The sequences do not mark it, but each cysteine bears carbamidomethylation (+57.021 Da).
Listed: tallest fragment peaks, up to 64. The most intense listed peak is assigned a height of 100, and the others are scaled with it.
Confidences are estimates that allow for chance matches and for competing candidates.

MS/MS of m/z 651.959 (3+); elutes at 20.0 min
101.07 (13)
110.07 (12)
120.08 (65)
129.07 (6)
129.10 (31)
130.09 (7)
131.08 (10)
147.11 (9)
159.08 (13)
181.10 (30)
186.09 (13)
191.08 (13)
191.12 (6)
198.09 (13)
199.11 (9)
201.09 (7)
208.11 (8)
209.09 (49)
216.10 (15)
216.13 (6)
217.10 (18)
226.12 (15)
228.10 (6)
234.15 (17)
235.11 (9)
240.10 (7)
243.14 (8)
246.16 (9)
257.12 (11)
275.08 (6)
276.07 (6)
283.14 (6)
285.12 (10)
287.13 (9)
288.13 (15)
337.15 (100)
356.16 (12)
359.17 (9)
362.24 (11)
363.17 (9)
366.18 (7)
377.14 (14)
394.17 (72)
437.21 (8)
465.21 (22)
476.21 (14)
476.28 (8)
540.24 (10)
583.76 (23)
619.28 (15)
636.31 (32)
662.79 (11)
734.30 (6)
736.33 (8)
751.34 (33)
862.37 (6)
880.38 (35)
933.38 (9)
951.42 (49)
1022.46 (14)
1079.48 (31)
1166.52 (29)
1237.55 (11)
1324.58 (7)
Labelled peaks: 147.11 (y1 +K), 234.15 (y2 +S), 362.24 (y3 +K), 476.28 (y4 +N), 636.31 (y5 +C), 751.34 (y6 +D), 880.38 (y7 +E), 951.42 (y8 +A), 476.21 (y8^2+), 1022.46 (y9 +A), 1079.48 (y10 +G), 540.24 (y10^2+), 1166.52 (y11 +S), 583.76 (y11^2+), 1237.55 (y12 +A), 619.28 (y12^2+), 1324.58 (y13 +S), 662.79 (y13^2+), 736.33 (y14^2+ +F), 129.10 (y1-18), 130.09 (y1-17), 216.13 (y2-18), 862.37 (y7-18), 209.09 (b2-18), 337.15 (b3-18), 394.17 (b4-18), 465.21 (b5-18), 199.11 (a2), 129.07 (int. GA), 131.08 (int. SA-28), 159.08 (int. SA), 186.09 (int. QG), 198.09 (int. ASG-18), 201.09 (int. AE), 216.10 (int. ASG), 217.10 (int. FS-18), 226.12 (int. PQ), 235.11 (int. FS), 243.14 (int. NK), 257.12 (int. QGA), 275.08 (int. CN), 276.07 (int. DC), 283.14 (int. PQG), 287.13 (int. ASGA), 363.17 (int. GAFS), 101.07 (imm Q), 120.08 (imm F)
What it could be: {"EPQGAFSASGAAEDCNKSK": 0.99}
Calculated monoisotopic mass: 1952.8534 Da
Intensity explained: 84%
Bonds covered: 14 of 18
Observed mass: 1952.855 Da
Residues whose order the peaks leave open: E1-A5

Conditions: MS2 fragmentation method: HCD. No biological sample was used; the peptides were synthesised.